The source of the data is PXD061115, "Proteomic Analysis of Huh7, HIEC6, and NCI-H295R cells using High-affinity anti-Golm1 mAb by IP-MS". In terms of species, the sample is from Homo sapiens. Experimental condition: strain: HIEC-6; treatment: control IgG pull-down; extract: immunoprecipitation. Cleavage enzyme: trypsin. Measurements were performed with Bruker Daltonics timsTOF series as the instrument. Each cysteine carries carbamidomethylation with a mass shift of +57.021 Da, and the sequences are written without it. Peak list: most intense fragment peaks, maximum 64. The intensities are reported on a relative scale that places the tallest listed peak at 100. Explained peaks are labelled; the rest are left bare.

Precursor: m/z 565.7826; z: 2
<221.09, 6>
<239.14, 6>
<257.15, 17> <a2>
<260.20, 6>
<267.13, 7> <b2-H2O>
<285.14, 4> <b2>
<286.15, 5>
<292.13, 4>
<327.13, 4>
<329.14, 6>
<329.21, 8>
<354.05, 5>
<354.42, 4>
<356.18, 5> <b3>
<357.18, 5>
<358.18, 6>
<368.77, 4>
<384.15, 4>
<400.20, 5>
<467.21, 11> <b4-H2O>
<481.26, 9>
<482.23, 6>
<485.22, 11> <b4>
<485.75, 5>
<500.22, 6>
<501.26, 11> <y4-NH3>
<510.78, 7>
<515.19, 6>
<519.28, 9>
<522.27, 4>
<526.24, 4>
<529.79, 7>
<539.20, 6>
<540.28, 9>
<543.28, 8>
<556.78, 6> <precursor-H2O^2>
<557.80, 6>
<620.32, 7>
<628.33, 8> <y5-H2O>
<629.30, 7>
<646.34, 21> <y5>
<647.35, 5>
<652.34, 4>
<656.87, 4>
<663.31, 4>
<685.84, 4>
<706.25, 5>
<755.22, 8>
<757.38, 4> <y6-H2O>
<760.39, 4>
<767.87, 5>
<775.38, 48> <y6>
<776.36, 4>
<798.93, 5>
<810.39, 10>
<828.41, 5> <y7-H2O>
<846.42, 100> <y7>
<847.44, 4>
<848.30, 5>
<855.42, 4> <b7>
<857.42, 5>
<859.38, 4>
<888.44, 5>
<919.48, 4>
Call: (ac)-ELAEQELEK (moderate)
Measured neutral mass: 1129.551 Da